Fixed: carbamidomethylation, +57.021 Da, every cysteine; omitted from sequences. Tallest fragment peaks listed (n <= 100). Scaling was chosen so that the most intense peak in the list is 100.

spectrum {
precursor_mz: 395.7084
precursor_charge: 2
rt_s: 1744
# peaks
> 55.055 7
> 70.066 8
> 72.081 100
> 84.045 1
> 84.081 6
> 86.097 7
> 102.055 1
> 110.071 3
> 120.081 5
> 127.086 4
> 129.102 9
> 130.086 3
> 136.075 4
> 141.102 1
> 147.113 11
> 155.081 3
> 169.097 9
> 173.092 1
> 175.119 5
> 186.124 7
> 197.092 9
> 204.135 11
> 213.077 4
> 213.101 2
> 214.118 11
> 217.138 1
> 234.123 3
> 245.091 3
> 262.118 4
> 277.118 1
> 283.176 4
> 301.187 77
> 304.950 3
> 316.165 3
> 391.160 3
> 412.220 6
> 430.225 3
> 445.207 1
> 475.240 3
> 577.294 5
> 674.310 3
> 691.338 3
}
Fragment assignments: 70.07 is imm. P; 72.08 is imm. V; 84.05 is imm. E-18; 84.08 is imm. K-17; 102.06 is imm. E; 120.08 is imm. F; 127.09 is int(PG-28); 129.10 is y(1)-18; 130.09 is y(1)-17; 147.11 is y(1); 155.08 is int(PG); 186.12 is a(2); 197.09 is b(2)-17; 204.14 is y(2); 214.12 is b(2); 234.12 is int(NF-28); 262.12 is int(NF); 277.12 is int(FE); 283.18 is y(3)-18; 301.19 is y(3); 391.16 is int(NFE); 412.22 is y(4)-18; 430.23 is y(4); 577.29 is y(5); 674.31 is y(6)-17; 691.34 is y(6)
Ranked matches:
- VNFEPGK (prob. 0.99)
Modified residues: none
Molecular formula: C36H55N9O11
Calculated monoisotopic mass: 789.4021 Da
Error: +0.2 ppm
Share of listed intensity explained: 85%
Order not shown by the fragments: none

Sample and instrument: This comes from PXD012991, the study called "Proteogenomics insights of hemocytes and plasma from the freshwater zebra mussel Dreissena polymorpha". Sample: Dreissena polymorpha. Proteolysis: trypsin. For these measurements the instrument was Q Exactive.